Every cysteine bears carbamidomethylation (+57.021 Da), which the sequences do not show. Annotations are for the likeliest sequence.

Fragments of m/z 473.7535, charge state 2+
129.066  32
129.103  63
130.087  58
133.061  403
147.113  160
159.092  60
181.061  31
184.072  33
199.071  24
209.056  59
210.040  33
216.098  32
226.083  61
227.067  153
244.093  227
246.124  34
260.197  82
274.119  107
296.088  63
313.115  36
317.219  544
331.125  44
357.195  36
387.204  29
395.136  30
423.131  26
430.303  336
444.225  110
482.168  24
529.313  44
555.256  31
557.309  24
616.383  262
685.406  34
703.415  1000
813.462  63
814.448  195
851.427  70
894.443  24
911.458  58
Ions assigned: 147.113 [y1]; 260.197 [y2]; 317.219 [y3]; 430.303 [y4]; 616.383 [y5]; 703.415 [y6]; 244.093 [b2]; 331.125 [b3]; 129.103 [y1-18]; 130.087 [y1-17]; 685.406 [y6-18]; 813.462 [y7-18]; 814.448 [y7-17]; 226.083 [b2-18]; 227.067 [b2-17]; 313.115 [b3-18]; 216.098 [a2]; 246.124 [internal SW-28]; 274.119 [internal SW]; 357.195 [internal WLG]; 387.204 [internal SWL]; 444.225 [internal SWLG]; 159.092 [imm(W)]
Suggested sequence: DQSWLGLK (confidence 99%)
Elemental formula: C43H67N11O13
Monoisotopic mass: 945.4920 Da
Precursor error: +0.5 ppm
Matched intensity: 79%
Cleavages seen: 6 of 7
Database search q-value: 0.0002
Measured neutral mass: 945.492 Da
Residues the ladder does not order: D1-Q2

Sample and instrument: The study covers Spodoptera frugiperda and Trichoplusia ni. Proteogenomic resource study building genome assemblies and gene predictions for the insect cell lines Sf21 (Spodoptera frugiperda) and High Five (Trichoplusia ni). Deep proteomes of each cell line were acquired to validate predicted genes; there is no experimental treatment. The sample: strain: High Five; material: cells; extract: tryptic peptides, high pH reversed-phase prefractionated; method: MaxQuant Andromeda peak list, HCD FTMS. Digestion was done with trypsin. Where isotope peaks gave a fragment's charge, it was converted to its singly charged m/z.